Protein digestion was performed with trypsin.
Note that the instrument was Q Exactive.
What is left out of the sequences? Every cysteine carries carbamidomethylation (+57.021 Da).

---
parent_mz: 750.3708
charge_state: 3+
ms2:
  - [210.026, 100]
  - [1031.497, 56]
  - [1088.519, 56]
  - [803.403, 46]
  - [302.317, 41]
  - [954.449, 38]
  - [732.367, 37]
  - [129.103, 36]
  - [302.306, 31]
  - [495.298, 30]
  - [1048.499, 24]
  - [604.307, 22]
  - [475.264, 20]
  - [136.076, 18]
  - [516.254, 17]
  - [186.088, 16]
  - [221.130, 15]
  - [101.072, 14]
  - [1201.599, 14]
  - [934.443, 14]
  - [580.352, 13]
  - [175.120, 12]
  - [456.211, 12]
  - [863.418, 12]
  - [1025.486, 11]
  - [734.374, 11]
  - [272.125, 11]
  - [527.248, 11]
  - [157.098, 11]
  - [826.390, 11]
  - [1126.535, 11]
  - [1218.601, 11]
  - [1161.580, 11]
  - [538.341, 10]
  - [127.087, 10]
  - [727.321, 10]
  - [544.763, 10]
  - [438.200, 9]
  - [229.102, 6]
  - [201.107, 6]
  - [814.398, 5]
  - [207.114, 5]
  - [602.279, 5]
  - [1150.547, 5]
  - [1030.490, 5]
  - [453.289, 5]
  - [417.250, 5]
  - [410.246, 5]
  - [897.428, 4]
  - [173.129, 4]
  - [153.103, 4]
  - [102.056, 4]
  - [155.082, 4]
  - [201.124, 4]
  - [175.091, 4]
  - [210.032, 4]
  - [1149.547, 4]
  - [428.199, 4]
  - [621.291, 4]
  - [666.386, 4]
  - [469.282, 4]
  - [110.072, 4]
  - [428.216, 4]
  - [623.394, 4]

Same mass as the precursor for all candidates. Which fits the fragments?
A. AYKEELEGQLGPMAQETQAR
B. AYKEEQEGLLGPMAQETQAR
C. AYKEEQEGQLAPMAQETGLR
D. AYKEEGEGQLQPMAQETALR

Answer: A (AYKEELEGQLGPMAQETQAR). b and y ions with a match: 17 for A, 15 for B, 2 for C and 2 for D.

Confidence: high, 99%
Peaks accounted for: 101.072 imm. Q, 102.056 imm. E, 127.087 int(GP-CO), 136.076 imm. Y, 155.082 int(GP), 175.120 y1, 186.088 int(GQ), 201.107 int(PM-CO), 207.114 a2, 229.102 int(PM), 428.199 int(PMAQ), 428.216 int(LEGQ), 475.264 y4, 516.254 y9^2, 544.763 y10^2, 604.307 y5, 621.291 b5, 732.367 y6, 734.374 b6, 803.403 y7, 814.398 b15-H2O^2, 863.418 b7, 934.443 y8, 1030.490 b9-H2O, 1031.497 y9, 1048.499 b9, 1088.519 y10, 1161.580 b10, 1201.599 y11, 1218.601 b11